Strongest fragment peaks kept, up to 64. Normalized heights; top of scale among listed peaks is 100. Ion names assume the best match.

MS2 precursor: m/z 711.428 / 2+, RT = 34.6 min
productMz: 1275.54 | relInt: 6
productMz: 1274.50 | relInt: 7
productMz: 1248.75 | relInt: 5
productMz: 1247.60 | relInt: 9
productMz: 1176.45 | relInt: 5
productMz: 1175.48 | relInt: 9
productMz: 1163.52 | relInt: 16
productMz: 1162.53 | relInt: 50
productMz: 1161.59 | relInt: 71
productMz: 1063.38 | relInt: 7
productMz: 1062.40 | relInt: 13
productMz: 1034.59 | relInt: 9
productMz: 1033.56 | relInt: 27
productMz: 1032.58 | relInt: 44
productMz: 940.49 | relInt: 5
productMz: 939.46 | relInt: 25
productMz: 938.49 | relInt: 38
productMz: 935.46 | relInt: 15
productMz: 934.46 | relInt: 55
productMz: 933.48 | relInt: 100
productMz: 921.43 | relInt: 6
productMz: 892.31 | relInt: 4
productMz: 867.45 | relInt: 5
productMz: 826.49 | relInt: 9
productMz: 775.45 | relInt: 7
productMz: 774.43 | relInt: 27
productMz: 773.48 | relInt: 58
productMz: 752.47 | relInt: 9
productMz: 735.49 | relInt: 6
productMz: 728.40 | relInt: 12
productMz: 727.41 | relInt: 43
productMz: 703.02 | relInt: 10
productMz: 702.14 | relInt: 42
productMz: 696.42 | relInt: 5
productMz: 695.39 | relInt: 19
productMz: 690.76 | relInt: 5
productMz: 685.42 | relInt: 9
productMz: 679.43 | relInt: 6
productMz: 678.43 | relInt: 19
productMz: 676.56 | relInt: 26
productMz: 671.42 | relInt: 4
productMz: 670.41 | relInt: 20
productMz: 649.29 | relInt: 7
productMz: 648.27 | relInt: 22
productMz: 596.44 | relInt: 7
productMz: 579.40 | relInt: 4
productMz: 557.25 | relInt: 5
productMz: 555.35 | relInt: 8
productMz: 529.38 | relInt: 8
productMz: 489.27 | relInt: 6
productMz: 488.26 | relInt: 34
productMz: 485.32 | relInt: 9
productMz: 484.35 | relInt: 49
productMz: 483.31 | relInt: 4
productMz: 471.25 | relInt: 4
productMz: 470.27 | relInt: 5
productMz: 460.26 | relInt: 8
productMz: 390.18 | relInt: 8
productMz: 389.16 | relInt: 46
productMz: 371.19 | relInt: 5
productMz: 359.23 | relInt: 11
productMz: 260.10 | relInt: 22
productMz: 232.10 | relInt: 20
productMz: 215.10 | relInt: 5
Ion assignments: 484.35 [y4], 727.41 [y7], 702.14 [precursor-H2O++], 938.49 [b10], 670.41 [y6], 695.39 [b7], 678.43 [b7-NH3], 728.40 [y7 isotope], 752.47 [b8], 826.49 [y8], 485.32 [y4 isotope], 1247.60 [b13], 555.35 [y5], 596.44 [b6], 735.49 [b8-NH3], 679.43 [b7-NH3 isotope], 1248.75 [b13 isotope], 696.42 [b7 isotope], 867.45 [b9], 470.27 [y9++], 483.31 [b5], 671.42 [y6 isotope], 579.40 [b6-NH3]
Peptide: GNVLVLVGDAPLVR
Match confidence: 99%
PTMs: none
Elemental formula: C64H112N18O18
Intensity explained: 29%
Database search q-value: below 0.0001
Species: Eubacterium limosum
Residues the ladder does not order: G1-V5, P11-V13

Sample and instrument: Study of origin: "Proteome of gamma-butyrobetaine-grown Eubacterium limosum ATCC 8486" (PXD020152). The biological source of the sample is Eubacterium limosum. Sample details: strain: ATCC 8486; genome: CP019962.1; material: cells; treatment: gamma-butyrobetaine as growth substrate; dose: 50 mM; medium: defined anaerobic low salt medium. Digestion of the proteins employed trypsin. The mass spectrometer was Orbitrap Fusion. Expect fragment mass errors of up to 0.5 m/z.